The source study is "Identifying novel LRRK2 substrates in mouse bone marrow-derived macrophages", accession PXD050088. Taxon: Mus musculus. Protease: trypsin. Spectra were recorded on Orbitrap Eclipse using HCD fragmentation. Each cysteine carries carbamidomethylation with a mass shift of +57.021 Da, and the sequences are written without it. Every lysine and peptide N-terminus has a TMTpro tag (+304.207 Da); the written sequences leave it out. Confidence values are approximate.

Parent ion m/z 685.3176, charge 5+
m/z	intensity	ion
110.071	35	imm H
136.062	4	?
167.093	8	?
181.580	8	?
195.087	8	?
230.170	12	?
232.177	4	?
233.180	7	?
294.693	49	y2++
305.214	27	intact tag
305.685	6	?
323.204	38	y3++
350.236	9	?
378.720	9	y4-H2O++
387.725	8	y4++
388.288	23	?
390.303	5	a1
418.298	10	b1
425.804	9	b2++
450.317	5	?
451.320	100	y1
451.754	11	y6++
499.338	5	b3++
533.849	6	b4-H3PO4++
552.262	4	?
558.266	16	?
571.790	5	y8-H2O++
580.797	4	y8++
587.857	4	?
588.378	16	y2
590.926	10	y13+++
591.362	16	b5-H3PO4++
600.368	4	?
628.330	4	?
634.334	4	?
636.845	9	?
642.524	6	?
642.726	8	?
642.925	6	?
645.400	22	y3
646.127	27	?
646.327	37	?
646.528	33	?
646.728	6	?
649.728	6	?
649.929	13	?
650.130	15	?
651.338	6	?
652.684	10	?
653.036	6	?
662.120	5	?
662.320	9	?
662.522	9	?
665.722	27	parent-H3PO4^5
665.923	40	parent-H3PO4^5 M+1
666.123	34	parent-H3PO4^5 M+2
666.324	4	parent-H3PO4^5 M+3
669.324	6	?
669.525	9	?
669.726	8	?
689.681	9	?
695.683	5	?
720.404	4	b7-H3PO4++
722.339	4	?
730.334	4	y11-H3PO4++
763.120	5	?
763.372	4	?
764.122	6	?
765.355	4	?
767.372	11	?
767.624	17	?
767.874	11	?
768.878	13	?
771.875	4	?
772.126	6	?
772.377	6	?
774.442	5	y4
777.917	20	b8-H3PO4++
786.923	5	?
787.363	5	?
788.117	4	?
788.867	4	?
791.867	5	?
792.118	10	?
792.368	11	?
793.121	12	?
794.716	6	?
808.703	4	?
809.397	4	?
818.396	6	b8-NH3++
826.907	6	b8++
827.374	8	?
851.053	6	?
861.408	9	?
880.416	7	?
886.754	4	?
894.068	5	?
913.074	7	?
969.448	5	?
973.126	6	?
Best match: LKFS[Phospho]DEEDGRDS[Phospho]DEEGAEGHK (99%)
Modifications: phosphorylation on S4 and phosphorylation on S12 | Precursor mass error: -0.5 ppm | Protein match: Protein PRRC2A (Prrc2a, Q7TSC1) | Protein positions: 339-359 | Taxon: Mus musculus | Observed mass: 3421.552 Da | Order not shown by the fragments: S4-D8, G9-D13, G16-A17